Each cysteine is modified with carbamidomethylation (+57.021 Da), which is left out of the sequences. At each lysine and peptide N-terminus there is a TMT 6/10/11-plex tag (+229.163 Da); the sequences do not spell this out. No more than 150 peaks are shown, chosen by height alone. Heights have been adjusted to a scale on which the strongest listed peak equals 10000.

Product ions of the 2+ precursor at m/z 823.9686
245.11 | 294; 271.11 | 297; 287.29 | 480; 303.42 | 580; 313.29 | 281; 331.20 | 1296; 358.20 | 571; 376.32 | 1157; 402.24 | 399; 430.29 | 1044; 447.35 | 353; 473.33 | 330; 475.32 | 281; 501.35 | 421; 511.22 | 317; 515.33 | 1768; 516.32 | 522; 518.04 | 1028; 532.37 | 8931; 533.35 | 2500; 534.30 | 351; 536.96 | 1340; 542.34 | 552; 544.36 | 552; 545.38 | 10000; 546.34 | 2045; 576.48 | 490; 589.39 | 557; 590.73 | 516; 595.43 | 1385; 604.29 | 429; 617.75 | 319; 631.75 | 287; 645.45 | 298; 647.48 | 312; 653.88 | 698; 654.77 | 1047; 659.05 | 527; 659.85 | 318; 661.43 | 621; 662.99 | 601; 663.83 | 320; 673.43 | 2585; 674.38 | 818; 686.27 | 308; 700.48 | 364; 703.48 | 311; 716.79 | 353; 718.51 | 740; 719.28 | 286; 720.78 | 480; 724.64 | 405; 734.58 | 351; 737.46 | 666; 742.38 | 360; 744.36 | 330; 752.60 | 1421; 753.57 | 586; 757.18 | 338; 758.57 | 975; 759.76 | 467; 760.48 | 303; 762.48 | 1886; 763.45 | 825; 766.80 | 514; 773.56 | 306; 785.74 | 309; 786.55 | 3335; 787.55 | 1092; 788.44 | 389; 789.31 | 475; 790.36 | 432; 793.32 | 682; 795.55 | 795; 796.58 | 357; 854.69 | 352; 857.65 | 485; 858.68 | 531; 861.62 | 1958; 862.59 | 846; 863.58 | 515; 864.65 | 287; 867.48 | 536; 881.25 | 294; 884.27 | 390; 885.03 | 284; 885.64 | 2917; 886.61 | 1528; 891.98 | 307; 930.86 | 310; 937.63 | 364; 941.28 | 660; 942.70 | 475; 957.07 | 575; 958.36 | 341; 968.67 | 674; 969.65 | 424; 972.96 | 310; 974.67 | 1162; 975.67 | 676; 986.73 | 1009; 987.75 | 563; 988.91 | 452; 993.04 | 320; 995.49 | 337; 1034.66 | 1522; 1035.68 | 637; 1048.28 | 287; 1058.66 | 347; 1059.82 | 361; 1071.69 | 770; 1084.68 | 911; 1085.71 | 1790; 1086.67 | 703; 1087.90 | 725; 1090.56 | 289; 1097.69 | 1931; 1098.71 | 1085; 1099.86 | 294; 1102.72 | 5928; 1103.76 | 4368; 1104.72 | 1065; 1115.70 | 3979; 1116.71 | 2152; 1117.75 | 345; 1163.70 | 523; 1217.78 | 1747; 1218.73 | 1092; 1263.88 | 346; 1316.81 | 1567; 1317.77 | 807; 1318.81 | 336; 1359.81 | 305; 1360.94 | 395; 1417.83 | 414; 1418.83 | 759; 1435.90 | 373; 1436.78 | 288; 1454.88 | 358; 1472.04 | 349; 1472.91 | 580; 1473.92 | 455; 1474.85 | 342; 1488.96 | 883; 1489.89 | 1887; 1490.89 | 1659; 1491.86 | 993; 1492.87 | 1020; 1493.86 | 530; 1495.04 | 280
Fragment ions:
mz,ion
532.37,y4
661.43,y5
762.48,y6
861.62,y7
974.67,y8
1102.72,y9
1217.78,y10
1316.81,y11
331.20,b1
430.29,b2
545.38,b3
673.43,b4
786.55,b5
885.64,b6
986.73,b7
1115.70,b8
1359.81,b10
1472.91,b11
515.33,y4-17
1084.68,y9-18
1085.71,y9-17
968.67,b7-18
1097.69,b8-18
1454.88,b11-18
645.45,a4
758.57,a5
516.32,y4-17 isotope
533.35,y4 isotope
546.34,b3 isotope
674.38,b4 isotope
763.45,y6 isotope
787.55,b5 isotope
862.59,y7 isotope
886.61,b6 isotope
975.67,y8 isotope
987.75,b7 isotope
1086.67,y9-17 isotope
1103.76,y9 isotope
1116.71,b8 isotope
1218.73,y10 isotope
1317.77,y11 isotope
1473.92,b11 isotope
Peptide call: TVDQLVTEPFLR
Probability: 99%
Other possibilities: none found
Modified residues: only the fixed ones
Elemental formula: C72[13C]4H124N17[15N]O22
Precursor error: -0.9 ppm
Bonds covered: 10 of 11
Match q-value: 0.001
Measured neutral mass: 1645.923 Da
Stretches of unproven order: P9-F10

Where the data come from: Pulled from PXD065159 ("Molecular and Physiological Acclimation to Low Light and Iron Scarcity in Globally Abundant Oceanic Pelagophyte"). The sample under study is from Pelagomonas calceolata. Protease used: trypsin. The mass spectrometer used was LTQ Orbitrap Velos, with CID as the fragmentation method. Fragment masses are of low resolution, good to about 0.5 m/z.